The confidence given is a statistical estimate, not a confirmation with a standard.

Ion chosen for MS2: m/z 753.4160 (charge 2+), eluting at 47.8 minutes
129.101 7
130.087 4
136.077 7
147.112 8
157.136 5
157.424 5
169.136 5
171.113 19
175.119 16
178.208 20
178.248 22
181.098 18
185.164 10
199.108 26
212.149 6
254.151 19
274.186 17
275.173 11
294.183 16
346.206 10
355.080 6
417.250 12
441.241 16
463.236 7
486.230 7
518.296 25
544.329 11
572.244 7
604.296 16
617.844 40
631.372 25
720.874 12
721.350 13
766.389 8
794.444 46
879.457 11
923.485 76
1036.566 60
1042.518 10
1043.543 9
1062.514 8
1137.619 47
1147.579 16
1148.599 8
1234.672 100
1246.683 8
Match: ASIPTIEYLTAAGAK
Confidence: very strong
Runners-up: none found
Elemental formula: C68H112N16O22
Theoretical neutral mass: 1504.8137 Da
Error: +2.5 ppm
Matched intensity: 67%
Precursor neutral mass: 1504.817 Da
Ions assigned:
129.101 7 y1-H2O
130.087 4 y1-NH3
136.077 7 imm(Y)
147.112 8 y1
157.136 5 ?
157.424 5 ?
169.136 5 ?
171.113 19 int(PT-CO)
175.119 16 ?
178.208 20 ?
178.248 22 ?
181.098 18 int(PT-H2O)
185.164 10 ?
199.108 26 int(PT)
212.149 6 ?
254.151 19 b3-H2O
274.186 17 ?
275.173 11 y3
294.183 16 ?
346.206 10 y4
355.080 6 ?
417.250 12 y5
441.241 16 ?
463.236 7 ?
486.230 7 ?
518.296 25 y6
544.329 11 ?
572.244 7 ?
604.296 16 int(PTIEY)
617.844 40 y12++
631.372 25 y7
720.874 12 ?
721.350 13 ?
766.389 8 ?
794.444 46 y8
879.457 11 ?
923.485 76 y9
1036.566 60 y10
1042.518 10 ?
1043.543 9 ?
1062.514 8 ?
1137.619 47 y11
1147.579 16 ?
1148.599 8 ?
1234.672 100 y12
1246.683 8 ?

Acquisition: Sampled organism(s): Pyropia haitanensis. The sample: material: thalli; treatment: desiccation to 5% relative water content. Digestion: trypsin. Acquired on Orbitrap Fusion Lumos with HCD.